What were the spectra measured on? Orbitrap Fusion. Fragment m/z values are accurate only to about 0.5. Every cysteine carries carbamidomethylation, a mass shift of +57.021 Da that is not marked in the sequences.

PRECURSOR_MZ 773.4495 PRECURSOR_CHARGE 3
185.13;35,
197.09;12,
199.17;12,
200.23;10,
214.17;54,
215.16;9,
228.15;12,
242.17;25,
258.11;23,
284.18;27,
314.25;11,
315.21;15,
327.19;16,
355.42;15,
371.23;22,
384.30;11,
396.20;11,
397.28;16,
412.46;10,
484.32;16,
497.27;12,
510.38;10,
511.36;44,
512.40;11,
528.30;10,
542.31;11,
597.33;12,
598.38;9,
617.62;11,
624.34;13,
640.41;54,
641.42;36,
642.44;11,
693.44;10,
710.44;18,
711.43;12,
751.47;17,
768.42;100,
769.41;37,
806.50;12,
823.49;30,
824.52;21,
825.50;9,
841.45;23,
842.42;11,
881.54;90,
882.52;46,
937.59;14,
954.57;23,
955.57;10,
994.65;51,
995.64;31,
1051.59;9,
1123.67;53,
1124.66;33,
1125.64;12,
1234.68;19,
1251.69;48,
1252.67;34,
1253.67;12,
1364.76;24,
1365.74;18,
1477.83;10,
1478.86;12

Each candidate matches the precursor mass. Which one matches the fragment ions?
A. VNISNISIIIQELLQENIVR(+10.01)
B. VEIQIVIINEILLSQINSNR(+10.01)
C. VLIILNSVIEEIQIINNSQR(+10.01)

Selected: A, VNISNISIIIQELLQENIVR(+10.01).

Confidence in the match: high
Peak assignments:
ion	m/z
y(1)	185.13
b(2)-NH3	197.09
y(3)^2	199.17
b(2)	214.17
y(2)	284.18
b(3)	327.19
b(4)-H2O	396.20
y(3)	397.28
b(5)-H2O	510.38
y(4)	511.36
y(4) isotope	512.40
b(5)	528.30
b(6)-NH3	624.34
y(5)	640.41
b(7)-H2O or b(13)-H2O^2	710.44
y(6)-NH3	751.47
y(6)	768.42
y(6) isotope	769.41
b(8)-H2O	823.49
b(8)	841.45
b(8) isotope	842.42
y(7)	881.54
y(7) isotope	882.52
b(9)-NH3	937.59
b(9)	954.57
b(9) isotope	955.57
y(8)	994.65
y(8) isotope	995.64
y(9)	1123.67
y(9) isotope	1124.66
y(10)-NH3	1234.68
y(10)	1251.69
y(10) isotope	1252.67
y(11)	1364.76
y(11) isotope	1365.74
y(12)	1477.83
y(12) isotope	1478.86